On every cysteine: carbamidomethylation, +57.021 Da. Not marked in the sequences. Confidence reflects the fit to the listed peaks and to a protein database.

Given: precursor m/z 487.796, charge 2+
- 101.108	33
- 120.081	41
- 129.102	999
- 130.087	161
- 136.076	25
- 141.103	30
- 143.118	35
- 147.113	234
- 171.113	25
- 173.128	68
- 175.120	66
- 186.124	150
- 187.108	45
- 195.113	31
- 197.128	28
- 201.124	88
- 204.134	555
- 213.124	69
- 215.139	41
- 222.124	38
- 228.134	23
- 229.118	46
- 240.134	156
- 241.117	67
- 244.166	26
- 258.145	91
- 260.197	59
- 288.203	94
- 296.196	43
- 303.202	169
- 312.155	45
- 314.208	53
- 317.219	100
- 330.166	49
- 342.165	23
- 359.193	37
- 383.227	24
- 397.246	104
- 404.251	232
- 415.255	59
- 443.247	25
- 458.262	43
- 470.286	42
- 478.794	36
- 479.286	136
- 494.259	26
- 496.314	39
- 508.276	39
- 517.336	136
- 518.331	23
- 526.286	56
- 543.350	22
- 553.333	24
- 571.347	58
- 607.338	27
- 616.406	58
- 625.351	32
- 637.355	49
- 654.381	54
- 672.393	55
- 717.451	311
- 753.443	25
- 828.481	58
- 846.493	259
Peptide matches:
1) KETVITVGK [0.99]
Modifications: none | Chemical formula: C43H79N11O14 | Explained intensity: 80% | Cleavages seen: 8 of 8 | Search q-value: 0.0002 | Source protein: ATP synthase gamma chain (atpG, Q180W7) | Position in protein: 109-117 | Order not fixed by the main ion series: none
Labelled peaks:
- 101.108	33 a1+
- 120.081	41 unknown
- 129.102	999 y1-H2O+
- 130.087	161 y1-NH3+
- 136.076	25 unknown
- 141.103	30 unknown
- 143.118	35 unknown
- 147.113	234 y1+
- 171.113	25 unknown
- 173.128	68 internal TV-CO
- 175.120	66 unknown
- 186.124	150 y2-H2O+
- 187.108	45 y2-NH3+
- 195.113	31 unknown
- 197.128	28 internal IT-H2O
- 201.124	88 internal TV
- 204.134	555 y2+
- 213.124	69 unknown
- 215.139	41 internal IT
- 222.124	38 unknown
- 228.134	23 unknown
- 229.118	46 unknown
- 240.134	156 b2-H2O+
- 241.117	67 b2-NH3+
- 244.166	26 unknown
- 258.145	91 b2+
- 260.197	59 unknown
- 288.203	94 unknown
- 296.196	43 internal TVI-H2O
- 303.202	169 y3+
- 312.155	45 internal ETV-H2O
- 314.208	53 internal TVI
- 317.219	100 unknown
- 330.166	49 internal ETV
- 342.165	23 b3-NH3+
- 359.193	37 b3+
- 383.227	24 unknown
- 397.246	104 unknown
- 404.251	232 y4+
- 415.255	59 internal TVIT
- 443.247	25 internal ETVI
- 458.262	43 b4+
- 470.286	42 unknown
- 478.794	36 parent-H2O++
- 479.286	136 parent-NH3++
- 494.259	26 unknown
- 496.314	39 unknown
- 508.276	39 unknown
- 517.336	136 y5+
- 518.331	23 unknown
- 526.286	56 unknown
- 543.350	22 a5+
- 553.333	24 b5-H2O+
- 571.347	58 b5+
- 607.338	27 unknown
- 616.406	58 y6+
- 625.351	32 unknown
- 637.355	49 unknown
- 654.381	54 b6-H2O+
- 672.393	55 b6+
- 717.451	311 y7+
- 753.443	25 unknown
- 828.481	58 b8+
- 846.493	259 y8+

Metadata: Organism of origin: Clostridioides difficile 630. Sample conditions: strain: 630; material: spores; extract: total spore proteins, urea 8 M. The proteins underwent trypsin digestion. Instrument used: Q Exactive HF. Fragmentation used: HCD.